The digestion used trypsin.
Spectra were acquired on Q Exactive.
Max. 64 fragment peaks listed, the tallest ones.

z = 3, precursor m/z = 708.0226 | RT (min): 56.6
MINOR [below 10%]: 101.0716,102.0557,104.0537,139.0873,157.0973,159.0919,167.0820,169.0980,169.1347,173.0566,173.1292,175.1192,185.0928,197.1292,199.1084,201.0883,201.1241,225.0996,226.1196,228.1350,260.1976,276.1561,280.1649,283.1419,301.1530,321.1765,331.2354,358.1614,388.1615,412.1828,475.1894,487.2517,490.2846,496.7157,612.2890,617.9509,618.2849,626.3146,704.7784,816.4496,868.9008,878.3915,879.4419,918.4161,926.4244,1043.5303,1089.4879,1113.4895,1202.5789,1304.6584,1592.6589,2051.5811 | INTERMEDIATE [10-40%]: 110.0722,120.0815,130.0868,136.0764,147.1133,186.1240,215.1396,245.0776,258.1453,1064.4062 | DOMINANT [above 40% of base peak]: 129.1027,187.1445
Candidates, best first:
- GKDEIAEISHYFNQTIEK, 90%
Modified residues: none
Molecular formula: C94H144N24O32
Precursor mass error: +3.8 ppm
Share of listed intensity explained: 54%
Bonds covered: 6 of 17
Precursor neutral mass: 2121.046 Da
Order not fixed by the main ion series: G1-K2, E4-Y11, F12-Q14, T15-I16
Annotation:
m/z 129.1027: y1-H2O
m/z 110.0722: immonium H
m/z 130.0868: y1-NH3
m/z 147.1133: y1
m/z 186.1240: b2
m/z 120.0815: immonium F
m/z 136.0764: immonium Y
m/z 258.1453: y2-H2O
m/z 276.1561: y2
m/z 358.1614: int(DEI)
m/z 101.0716: immonium Q
m/z 102.0557: immonium E
m/z 169.0980: b2-NH3
m/z 879.4419: y7
m/z 301.1530: b3
m/z 490.2846: y4
m/z 283.1419: b3-H2O
m/z 412.1828: b4-H2O
m/z 388.1615: int(SHY)
Likely also present: TILSNDFSAFSSK [z=2] - b2 215.1396, y3 321.1765, y6 626.3146, y10 1089.4879, y11 1202.5789